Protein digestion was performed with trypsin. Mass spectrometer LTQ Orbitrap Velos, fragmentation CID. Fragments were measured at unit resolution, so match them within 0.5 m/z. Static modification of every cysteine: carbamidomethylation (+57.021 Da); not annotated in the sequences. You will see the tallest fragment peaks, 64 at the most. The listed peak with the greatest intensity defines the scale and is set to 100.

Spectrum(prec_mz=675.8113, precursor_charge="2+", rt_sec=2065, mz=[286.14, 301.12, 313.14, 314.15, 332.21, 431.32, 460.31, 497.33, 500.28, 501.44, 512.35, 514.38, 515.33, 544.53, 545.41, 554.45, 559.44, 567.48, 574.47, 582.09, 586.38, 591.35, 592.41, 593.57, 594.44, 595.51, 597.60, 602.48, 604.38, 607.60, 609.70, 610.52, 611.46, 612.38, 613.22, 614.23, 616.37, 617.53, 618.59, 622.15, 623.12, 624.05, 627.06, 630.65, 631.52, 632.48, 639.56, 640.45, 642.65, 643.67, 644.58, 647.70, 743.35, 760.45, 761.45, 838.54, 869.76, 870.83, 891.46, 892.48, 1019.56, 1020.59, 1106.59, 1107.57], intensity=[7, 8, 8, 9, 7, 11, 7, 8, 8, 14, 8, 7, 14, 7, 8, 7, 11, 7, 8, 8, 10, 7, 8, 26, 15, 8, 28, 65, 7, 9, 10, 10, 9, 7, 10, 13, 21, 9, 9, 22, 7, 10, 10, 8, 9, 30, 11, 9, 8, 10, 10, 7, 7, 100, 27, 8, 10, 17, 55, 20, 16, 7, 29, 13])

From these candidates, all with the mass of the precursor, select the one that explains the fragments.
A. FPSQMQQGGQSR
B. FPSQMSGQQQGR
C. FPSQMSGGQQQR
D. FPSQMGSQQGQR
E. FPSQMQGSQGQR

Choice C (FPSQMSGGQQQR).

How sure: 0.90
What each peak is:
286.14 y(2)-17
314.15 b(3)-18
332.21 b(3)
431.32 y(3)
460.31 b(4)
559.44 y(4)
591.35 b(5)
602.48 y(11)^2
616.37 y(5)
617.53 y(5) M+1
743.35 y(7)-17
760.45 y(7)
761.45 y(7) M+1
891.46 y(8)
892.48 y(8) M+1
1019.56 y(9)
1106.59 y(10)
1107.57 y(10) M+1